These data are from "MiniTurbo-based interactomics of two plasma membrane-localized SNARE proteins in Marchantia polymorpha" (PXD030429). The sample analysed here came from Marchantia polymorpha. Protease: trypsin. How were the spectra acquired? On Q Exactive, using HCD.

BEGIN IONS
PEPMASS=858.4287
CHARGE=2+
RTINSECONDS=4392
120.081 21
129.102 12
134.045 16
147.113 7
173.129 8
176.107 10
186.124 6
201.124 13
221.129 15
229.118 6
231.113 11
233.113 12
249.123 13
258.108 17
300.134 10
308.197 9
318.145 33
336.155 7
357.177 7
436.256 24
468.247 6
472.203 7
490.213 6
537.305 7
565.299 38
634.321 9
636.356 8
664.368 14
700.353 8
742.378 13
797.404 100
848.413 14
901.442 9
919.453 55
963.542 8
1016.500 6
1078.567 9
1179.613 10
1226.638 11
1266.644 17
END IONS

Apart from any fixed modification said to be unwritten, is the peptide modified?
The answer is no.

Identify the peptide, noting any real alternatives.
GKFTAEDVAPPLQEVD, 0.99

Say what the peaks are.
134.045 [y1], 233.113 [y2], 490.213 [y4], 700.353 [y6], 797.404 [y7], 186.124 [b2], 634.321 [b6], 848.413 [b8], 919.453 [b9], 1016.500 [b10], 1226.638 [b12], 742.378 [b14²⁺], 472.203 [y4-H2O], 901.442 [b9-H2O], 201.124 [EV-CO internal], 229.118 [EV internal], 258.108 [QE internal], 308.197 [PPL internal], 357.177 [QEV internal], 436.256 [PPLQ internal], 468.247 [PLQE internal], 565.299 [PPLQE internal], 664.368 [PPLQEV internal], 120.081 [F immonium]
Probable second peptide in the scan: FTSLSTDTTTTADLIK [z=2] - 147.113 [y1], 249.123 [b2], 336.155 [b3], 963.542 [y9], 1078.567 [y10], 1179.613 [y11], 1266.644 [y12]